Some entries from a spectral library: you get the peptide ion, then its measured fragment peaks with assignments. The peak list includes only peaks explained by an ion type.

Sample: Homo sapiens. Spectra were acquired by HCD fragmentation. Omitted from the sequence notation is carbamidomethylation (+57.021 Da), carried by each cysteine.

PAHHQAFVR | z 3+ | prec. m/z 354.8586
110.072|100[imm(H)]  112.087|2[imm(R-NH3)]
120.081|15[imm(F)]  141.103|22[a2]
158.093|7[y1-NH3]  169.098|7[b2]
172.109|2[internal-QA-CO]  175.119|39[y1]
181.109|11[internal-AH-CO]  191.119|2[internal-AF-CO]
200.104|2[internal-QA]  209.104|50[internal-AH]
211.132|3[y3++]  219.114|5[internal-AF]
222.112|5[b4++]  257.161|10[y2-NH3]
266.125|10[internal-HQ]  274.188|17[y2]
275.126|17[internal-HH]  277.628|3[b5-NH3++]
286.141|15[b5++]  288.145|3[b3-H2O]
306.157|27[b3]  313.148|2[b6-NH3++]
321.660|5[b6++]  346.163|8[internal-AHH]
349.183|8[p-NH3+++]  379.210|45[y6++]
395.195|1[b7++]  403.186|2[internal-HHQ]
404.229|5[y3-NH3]  415.222|15[a4]
421.257|41[y3]  425.205|2[b4-H2O]
439.229|5[y7-NH3++]  443.216|13[b4]
447.740|27[y7++]  474.745|5[y8-NH3++]
475.264|3[y4-NH3]  483.258|20[y8++]
492.294|78[y4]  603.328|21[y5-NH3]
620.353|69[y5]  642.312|2[b6]
740.386|8[y6-NH3]  757.412|71[y6]
Confidence: 0.99

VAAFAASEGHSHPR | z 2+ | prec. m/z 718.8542
120.080|16[imm(F)]  143.117|22[a2]
171.112|53[b2]  175.118|28[y1]
191.117|20[internal-AF-CO]  219.112|24[internal-AF]
242.149|100[b3]  272.171|43[y2]
290.149|33[internal-AAF]  361.185|21[internal-AAFA]
361.222|11[a4]  389.216|8[b4]
409.228|15[y3]  453.711|9[y8++]
489.228|13[y9++]  496.260|14[y4]
524.746|14[y10++]  598.281|9[y11++]
633.321|16[y5]  633.797|8[y12++]
669.318|8[y13++]  690.338|42[y6]
709.844|5[p-H2O++]  710.337|15[p-NH3++]
819.381|28[y7]  906.414|64[y8]
960.428|7[y9-NH3]  977.451|78[y9]
1048.488|81[y10]  1195.555|22[y11]
1266.584|17[y12]
Confidence: 0.99

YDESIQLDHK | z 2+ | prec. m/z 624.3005
110.071|6[imm(H)]  129.102|11[y1-H2O]
130.086|9[y1-NH3]  136.076|100[imm(Y)]
147.113|14[y1]  201.123|6[internal-SI]
217.082|7[internal-ES]  242.151|8[internal-IQ]
251.103|41[a2]  266.162|17[y2-H2O]
279.098|37[b2]  284.172|31[y2]
329.181|7[internal-SIQ]  332.109|11[internal-DES]
380.144|5[a3]  381.189|5[y3-H2O]
399.199|12[y3]  408.142|8[b3]
495.174|5[b4]  512.282|11[y4]
622.328|10[y5-H2O]  640.342|12[y5]
753.428|12[y6]  840.458|17[y7]
1084.517|9[y9]  1085.525|12[y9 isotope]
Confidence: 0.99

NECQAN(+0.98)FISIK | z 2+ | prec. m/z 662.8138
101.071|25[imm(Q)]  102.055|51[imm(E)]
120.080|48[imm(F)]  129.102|24[y1-H2O]
130.086|34[y1-NH3]  133.043|59[imm(C(cam))]
147.112|66[y1]  216.098|86[a2]
226.082|35[b2-H2O]  244.093|70[b2]
260.196|24[y2]  347.228|74[y3]
360.135|10[internal-CQA]  404.121|35[b3]
460.312|38[y4]  607.382|47[y5]
722.406|91[y6]  775.428|7[y7-H2O]
793.444|100[y7]  903.498|16[y8-H2O]
904.476|39[y8-NH3]  921.494|10[y8]
1081.536|40[y9]
Confidence: 0.99

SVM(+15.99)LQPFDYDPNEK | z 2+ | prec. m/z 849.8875
129.102|3[y1-H2O]  136.076|3[imm(Y)]
147.113|6[y1]  159.113|14[a2]
187.108|18[b2]  212.103|7[internal-PN]
217.133|5[internal-PF-CO]  226.119|3[internal-QP]
233.132|21[internal-M(+15.99)L-CO]  242.150|2[internal-LQ]
245.128|5[internal-PF]  247.112|3[internal-VM(+15.99)]
258.145|5[y2-H2O]  261.127|15[internal-M(+15.99)L]
263.102|2[internal-FD]  270.145|6[b3-CH4SO]
276.155|6[y2]  316.134|3[b3-H2O]
323.136|2[internal-PNE-H2O]  334.143|66[b3]
341.146|15[internal-PNE]  360.155|8[internal-PFD]
373.173|4[y3-NH3]  389.185|20[internal-M(+15.99)LQ]
390.200|6[y3]  419.235|4[a4]
429.217|2[b4-H2O]  447.228|12[b4]
456.175|2[internal-DPNE]  469.243|6[y4-H2O]
470.224|10[y4-NH3]  487.251|100[y4]
511.288|6[b5-CH4SO]  575.289|2[b5]
602.278|8[y5]  617.773|1[y10-H2O++]
638.247|16[internal-PFDYD]  765.340|10[y6]
880.369|7[y7]  1027.440|5[y8]
1106.488|2[y9-H2O]  1124.491|60[y9]
1235.529|9[y10-NH3]
Confidence: 0.99